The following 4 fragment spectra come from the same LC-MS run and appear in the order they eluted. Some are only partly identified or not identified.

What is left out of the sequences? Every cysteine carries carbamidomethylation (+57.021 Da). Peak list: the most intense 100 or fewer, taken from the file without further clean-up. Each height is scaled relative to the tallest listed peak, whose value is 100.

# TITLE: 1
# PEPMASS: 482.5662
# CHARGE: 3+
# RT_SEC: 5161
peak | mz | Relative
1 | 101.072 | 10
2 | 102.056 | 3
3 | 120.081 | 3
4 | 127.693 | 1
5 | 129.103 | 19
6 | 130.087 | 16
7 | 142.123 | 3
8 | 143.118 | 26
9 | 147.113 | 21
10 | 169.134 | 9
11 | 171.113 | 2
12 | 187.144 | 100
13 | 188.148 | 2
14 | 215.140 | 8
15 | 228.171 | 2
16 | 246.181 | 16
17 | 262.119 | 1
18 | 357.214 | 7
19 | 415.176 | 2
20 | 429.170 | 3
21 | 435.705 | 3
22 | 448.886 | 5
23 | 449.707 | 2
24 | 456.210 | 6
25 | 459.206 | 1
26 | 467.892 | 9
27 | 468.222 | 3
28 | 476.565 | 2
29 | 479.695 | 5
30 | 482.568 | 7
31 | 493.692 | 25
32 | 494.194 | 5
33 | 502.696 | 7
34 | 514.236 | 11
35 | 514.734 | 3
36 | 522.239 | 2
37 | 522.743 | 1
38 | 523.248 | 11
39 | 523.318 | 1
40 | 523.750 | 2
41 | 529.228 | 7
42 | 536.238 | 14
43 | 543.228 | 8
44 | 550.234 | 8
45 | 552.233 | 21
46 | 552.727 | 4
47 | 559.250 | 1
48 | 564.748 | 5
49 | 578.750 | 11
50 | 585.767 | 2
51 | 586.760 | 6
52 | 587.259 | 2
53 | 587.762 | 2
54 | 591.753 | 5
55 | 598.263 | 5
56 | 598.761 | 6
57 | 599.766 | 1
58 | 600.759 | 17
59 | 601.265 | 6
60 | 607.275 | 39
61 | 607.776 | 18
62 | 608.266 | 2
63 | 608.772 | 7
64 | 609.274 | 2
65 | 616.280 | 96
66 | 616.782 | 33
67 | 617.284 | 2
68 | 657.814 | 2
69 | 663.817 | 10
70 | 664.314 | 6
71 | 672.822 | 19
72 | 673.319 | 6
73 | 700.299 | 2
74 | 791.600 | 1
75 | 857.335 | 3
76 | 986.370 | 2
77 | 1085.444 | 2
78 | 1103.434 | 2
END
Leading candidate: TLGEAVSFVEEVK plus a calcium ion in place of two protons (+37.947 Da), site not determined
Estimated confidence: 40%
What each peak is:
* 187.144 = a2
* 616.280 = y11^2+
* 607.275 = y11-H2O^2+
* 616.782 = y11^2+ 13C
* 143.118 = internal LG-CO
* 147.113 = y1
* 672.822 = y12^2+
* 129.103 = y1-H2O
* 607.776 = y11-H2O^2+ 13C
* 246.181 = y2
* 130.087 = y1-NH3
* 523.248 = y9^2+
* 663.817 = y12-H2O^2+
* 215.140 = b2
* 482.568 = parent^3+
* 357.214 = y3-H2O
* 673.319 = y12^2+ 13C
* 664.314 = y12-H2O^2+ 13C
* 448.886 = y12^3+
* 120.081 = F immonium
* 102.056 = E immonium
* 188.148 = a2 13C
* 171.113 = internal LG
* 476.565 = parent-H2O^3+
* 523.750 = y9^2+ 13C
* 228.171 = y2-H2O
* 617.284 = y11^2+ 13C2

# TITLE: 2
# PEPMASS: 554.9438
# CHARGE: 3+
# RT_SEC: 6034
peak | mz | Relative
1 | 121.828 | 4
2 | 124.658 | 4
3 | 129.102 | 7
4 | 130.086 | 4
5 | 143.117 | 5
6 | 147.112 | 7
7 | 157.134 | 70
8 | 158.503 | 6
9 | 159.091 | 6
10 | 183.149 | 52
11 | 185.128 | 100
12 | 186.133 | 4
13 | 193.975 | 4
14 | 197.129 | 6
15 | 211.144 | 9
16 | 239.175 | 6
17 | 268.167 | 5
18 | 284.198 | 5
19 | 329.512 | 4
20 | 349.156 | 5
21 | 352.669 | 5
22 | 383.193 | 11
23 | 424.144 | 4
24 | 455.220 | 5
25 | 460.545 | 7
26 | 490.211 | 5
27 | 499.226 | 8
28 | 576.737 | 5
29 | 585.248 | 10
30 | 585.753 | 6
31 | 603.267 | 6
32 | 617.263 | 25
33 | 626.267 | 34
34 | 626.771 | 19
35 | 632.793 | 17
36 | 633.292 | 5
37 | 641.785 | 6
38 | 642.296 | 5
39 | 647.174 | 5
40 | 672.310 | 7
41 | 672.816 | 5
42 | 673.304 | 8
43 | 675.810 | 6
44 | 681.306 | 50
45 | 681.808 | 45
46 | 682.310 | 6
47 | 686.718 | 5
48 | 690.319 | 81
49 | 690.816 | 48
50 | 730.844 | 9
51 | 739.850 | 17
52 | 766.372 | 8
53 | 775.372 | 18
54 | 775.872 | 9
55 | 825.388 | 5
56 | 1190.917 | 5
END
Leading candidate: LAVPIGDGDNLLNWK plus a calcium ion in place of two protons (+37.947 Da), site not determined
Estimated confidence: 90%
Taxon: Bacillus subtilis
What each peak is:
* 185.128 = b2
* 690.319 = y12^2+
* 157.134 = a2
* 183.149 = internal PI-CO
* 681.306 = y12-H2O^2+
* 690.816 = y12^2+ 13C
* 681.808 = y12-H2O^2+ 13C
* 775.372 = y14^2+
* 739.850 = y13^2+
* 632.793 = y11-H2O^2+
* 383.193 = internal PIGD
* 585.248 = y10^2+
* 211.144 = internal PI
* 730.844 = y13-H2O^2+
* 775.872 = y14^2+ 13C
* 499.226 = y8^2+
* 766.372 = y14-H2O^2+
* 460.545 = y12^3+
* 147.112 = y1
* 129.102 = y1-H2O
* 641.785 = y11^2+
* 159.091 = W immonium
* 682.310 = y12-H2O^2+ 13C2
* 197.129 = internal VP
* 585.753 = y10^2+ 13C
* 576.737 = y10-NH3^2+
* 633.292 = y11-H2O^2+ 13C
* 284.198 = b3
* 490.211 = y8-H2O^2+
* 268.167 = internal AVP
* 186.133 = b2 13C
* 130.086 = y1-NH3

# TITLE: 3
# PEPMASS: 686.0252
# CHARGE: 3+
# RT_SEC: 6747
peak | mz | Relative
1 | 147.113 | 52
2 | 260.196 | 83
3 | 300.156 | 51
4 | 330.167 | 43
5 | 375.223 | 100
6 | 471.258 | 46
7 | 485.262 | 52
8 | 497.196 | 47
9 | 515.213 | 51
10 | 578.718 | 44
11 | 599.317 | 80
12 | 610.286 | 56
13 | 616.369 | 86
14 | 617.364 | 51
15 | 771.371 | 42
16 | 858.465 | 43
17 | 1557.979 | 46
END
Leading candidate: EGAEQIISEIQNQLQN(deam)LK
Estimated confidence: 90%
Backbone bonds with an ion: 6 of 17 | Taxon: Bacillus subtilis
What each peak is:
* 375.223 = y3
* 616.369 = y5
* 260.196 = y2
* 610.286 = b6-H2O
* 147.113 = y1
* 515.213 = b5
* 497.196 = b5-H2O
* 330.167 = internal ISE
* 858.465 = y7

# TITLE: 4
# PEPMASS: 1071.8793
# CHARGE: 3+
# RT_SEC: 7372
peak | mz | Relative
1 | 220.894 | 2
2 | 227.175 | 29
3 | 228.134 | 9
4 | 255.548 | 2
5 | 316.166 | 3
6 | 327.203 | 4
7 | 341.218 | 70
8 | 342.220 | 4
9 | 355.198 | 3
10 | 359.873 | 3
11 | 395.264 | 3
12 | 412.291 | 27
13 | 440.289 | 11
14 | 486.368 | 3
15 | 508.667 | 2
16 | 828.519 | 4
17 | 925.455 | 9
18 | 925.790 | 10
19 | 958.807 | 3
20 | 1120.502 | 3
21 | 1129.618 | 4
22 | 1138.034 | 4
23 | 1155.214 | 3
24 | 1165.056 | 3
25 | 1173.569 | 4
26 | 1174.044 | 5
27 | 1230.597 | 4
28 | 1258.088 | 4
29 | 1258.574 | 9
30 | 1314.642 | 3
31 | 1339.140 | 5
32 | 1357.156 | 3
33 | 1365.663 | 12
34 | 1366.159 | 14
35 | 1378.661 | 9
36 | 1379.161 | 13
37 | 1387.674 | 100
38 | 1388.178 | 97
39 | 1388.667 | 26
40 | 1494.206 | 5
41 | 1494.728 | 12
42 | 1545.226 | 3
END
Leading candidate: ILNVPFAIADATSLTEAGYVGEDVENILLK and a calcium ion in place of two protons (+37.947 Da), position not fixed by the fragments
Estimated confidence: 40%
What each peak is:
* 1387.674 = y26^2+
* 1388.178 = y26^2+ 13C
* 341.218 = b3
* 227.175 = b2
* 412.291 = a4
* 1388.667 = y26^2+ 13C2
* 1379.161 = y26-H2O^2+ 13C
* 440.289 = b4
* 228.134 = internal LN
* 1378.661 = y26-H2O^2+
* 1494.206 = y28^2+
* 1339.140 = y25^2+
* 1138.034 = y21^2+
* 342.220 = b3 13C
* 1173.569 = y22^2+
* 1129.618 = y10
* 327.203 = internal LNV
* 828.519 = y7
* 316.166 = internal PFA
* 1165.056 = y22-NH3^2+
* 486.368 = y4

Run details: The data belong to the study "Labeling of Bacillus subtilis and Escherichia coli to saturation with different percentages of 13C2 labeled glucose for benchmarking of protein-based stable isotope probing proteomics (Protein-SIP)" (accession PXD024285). The study's record names Escherichia coli and Bacillus subtilis subsp. subtilis 6051-HGW. The sample: strain: ATCC 6051; material: cells; medium: Bacillus minimal medium with glucose; treatment: glucose-2-13C labeling; dose: 0% 13C2 glucose (natural abundance). The digesting enzyme was trypsin. Instrument: Q Exactive Plus, HCD.